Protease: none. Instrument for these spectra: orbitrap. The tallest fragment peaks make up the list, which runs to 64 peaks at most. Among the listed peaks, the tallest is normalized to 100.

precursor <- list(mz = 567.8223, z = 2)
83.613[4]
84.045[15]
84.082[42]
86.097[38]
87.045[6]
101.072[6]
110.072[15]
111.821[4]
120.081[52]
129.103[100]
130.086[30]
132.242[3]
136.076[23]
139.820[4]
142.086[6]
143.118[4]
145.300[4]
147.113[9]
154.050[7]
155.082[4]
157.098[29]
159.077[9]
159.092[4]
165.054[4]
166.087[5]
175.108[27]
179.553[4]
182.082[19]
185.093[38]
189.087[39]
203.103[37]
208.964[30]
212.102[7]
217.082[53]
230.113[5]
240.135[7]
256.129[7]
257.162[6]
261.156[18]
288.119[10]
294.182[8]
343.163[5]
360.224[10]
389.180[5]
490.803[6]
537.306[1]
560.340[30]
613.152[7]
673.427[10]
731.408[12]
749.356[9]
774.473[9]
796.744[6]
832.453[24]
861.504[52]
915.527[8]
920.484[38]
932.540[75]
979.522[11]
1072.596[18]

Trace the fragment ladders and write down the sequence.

Taking the precursor at m/z 567.8223 with its charge of 2+, we get a neutral mass of 1133.630 Da.

Beginning at water plus a proton (19.018), read the y ions from the C-terminus:
y1 147.113: +128.095 = K
y2 261.156: +114.043 = N
y3 360.224: +99.068 = V
y5 560.340: +200.116 = possibly L/I + S, or T + V
y6 673.427: +113.087 = L/I
y7 774.473: +101.046 = T
y8 861.504: +87.031 = S
y9 932.540: +71.036 = A
Interval from the last y ion to the full peptide (MH+): 202.10 = possibly A + M, or C + V, or T + T

Result: <202.10>ASTL<200.116>VNK, incomplete where a mass is shown. Any L could be I.

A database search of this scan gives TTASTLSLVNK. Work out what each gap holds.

- TT: calculated 202.095, observed 202.10
- SL: calculated 200.116, observed 200.116
Total: 1133.629 Da calculated, 1133.630 Da from the precursor.

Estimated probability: 99%
Explained peaks:
mz,ion
84.082,imm K-17
86.097,imm L/I
129.103,y1-18
130.086,y1-17
147.113,y1
175.108,a2
185.093,b2-18
203.103,b2
256.129,b3-18
261.156,y2
343.163,b4-18
360.224,y3
560.340,y5
673.427,y6
774.473,y7
861.504,y8
932.540,y9